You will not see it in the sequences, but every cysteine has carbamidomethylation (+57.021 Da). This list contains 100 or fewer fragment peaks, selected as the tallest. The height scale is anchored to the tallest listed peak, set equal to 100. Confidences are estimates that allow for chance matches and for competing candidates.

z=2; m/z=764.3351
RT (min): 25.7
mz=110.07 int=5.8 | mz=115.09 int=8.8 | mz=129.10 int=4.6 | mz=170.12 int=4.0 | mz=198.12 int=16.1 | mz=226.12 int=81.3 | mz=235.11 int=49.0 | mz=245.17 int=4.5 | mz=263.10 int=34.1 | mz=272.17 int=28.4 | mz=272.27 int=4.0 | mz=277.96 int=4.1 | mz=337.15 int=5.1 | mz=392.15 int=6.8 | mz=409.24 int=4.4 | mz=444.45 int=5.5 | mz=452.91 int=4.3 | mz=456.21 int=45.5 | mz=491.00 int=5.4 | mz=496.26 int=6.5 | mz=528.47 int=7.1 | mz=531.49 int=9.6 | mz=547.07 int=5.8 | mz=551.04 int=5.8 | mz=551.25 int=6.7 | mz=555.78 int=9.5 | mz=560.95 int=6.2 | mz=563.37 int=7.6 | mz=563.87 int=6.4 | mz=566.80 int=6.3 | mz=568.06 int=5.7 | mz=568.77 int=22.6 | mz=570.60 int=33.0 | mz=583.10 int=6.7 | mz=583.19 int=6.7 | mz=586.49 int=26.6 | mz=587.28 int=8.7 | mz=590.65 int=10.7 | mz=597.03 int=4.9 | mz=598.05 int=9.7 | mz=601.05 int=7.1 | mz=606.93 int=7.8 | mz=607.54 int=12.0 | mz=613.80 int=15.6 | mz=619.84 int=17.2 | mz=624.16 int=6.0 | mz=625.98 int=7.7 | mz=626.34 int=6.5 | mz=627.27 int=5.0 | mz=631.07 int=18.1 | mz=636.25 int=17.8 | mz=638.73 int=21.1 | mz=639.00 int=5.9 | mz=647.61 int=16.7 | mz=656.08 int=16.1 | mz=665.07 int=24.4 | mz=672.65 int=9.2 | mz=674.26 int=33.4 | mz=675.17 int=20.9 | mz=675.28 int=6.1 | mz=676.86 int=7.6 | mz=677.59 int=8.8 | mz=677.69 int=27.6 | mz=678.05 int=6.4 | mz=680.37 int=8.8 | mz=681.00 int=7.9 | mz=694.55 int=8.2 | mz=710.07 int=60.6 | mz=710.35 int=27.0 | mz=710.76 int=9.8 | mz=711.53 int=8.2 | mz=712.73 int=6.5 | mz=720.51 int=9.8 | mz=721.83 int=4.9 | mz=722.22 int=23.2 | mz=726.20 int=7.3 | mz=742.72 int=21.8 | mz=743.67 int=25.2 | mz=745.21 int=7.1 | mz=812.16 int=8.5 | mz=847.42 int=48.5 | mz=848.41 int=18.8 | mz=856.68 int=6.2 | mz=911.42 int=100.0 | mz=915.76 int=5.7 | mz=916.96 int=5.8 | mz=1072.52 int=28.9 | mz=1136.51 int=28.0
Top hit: DFEPQPGNM(+15.99)SHPR
Est. probability: 0.98
Close rivals: none close
Mods: oxidation on M9; Formula: C64H94N20O22S; Theoretical neutral mass: 1526.6572 Da; Precursor error: -1.0 ppm; Matched intensity: 28%; Protein's organism: Homo sapiens
Interpreted peaks: 110.07 Imm-H, 235.11 a2, 263.10 b2, 272.17 y2, 392.15 b3, 409.24 y3, 456.21 y8++, 496.26 y4, 568.77 y10++, 847.42 y8-CH4SO, 911.42 y8, 1136.51 y10

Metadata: The sample was prepared from Homo sapiens. Experimental condition: strain: K562; genotype: expressing GFP-RING1B; treatment: vehicle (DMSO); extract: GFP-Trap pull-down. The enzyme used for digestion was trypsin. The instrument in this experiment was Q Exactive; ions were fragmented by HCD.